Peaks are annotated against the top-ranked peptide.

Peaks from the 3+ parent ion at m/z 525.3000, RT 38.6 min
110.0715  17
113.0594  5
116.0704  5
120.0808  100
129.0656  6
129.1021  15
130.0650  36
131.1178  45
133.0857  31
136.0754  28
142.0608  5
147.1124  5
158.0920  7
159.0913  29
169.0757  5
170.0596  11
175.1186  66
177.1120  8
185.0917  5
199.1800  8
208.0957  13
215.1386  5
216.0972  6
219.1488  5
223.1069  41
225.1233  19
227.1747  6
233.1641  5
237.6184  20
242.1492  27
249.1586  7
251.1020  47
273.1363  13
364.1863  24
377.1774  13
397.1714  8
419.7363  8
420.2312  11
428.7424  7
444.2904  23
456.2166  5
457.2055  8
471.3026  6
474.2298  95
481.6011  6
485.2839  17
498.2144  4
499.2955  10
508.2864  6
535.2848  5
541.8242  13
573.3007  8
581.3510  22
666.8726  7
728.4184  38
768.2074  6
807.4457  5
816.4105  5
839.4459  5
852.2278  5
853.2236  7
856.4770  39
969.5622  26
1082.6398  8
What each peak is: {"H immonium": 110.0715, "F immonium": 120.0808, "Y immonium": 136.0754, "y1-17": 158.0920, "y1": 175.1186, "internal-LL-28": 199.1800, "internal-QS": 216.0972, "internal-SY-28": 223.1069, "b2-17": 225.1233, "internal-LL": 227.1747, "b2": 242.1492, "internal-SY": 251.1020, "internal-SYL": 364.1863, "y7-17^2": 420.2312, "y7^2": 428.7424, "y4": 444.2904, "b4-18": 474.2298, "y8^2": 485.2839, "y9^2": 541.8242, "y5": 581.3510, "y11^2": 666.8726, "y6": 728.4184, "y7-17": 839.4459, "y7": 856.4770, "y8": 969.5622, "y9": 1082.6398}
Best candidate: LQSYLLQFHGLVR (99%)
Calculated monoisotopic mass: 1572.8776 Da
Precursor mass error: +0.3 ppm
Matched intensity: 64%
Bond coverage: 8 of 12
From protein: Endothelial protein C receptor (PROCR, Q9UNN8)

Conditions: The sample derives from Homo sapiens. Sample conditions: material: urine; clinical group: healthy; extract: protein fraction (ultrafiltration retentate, digested); fraction: fraction 6; method: LC-MS/MS, Q Exactive. Fragmentation technique: HCD.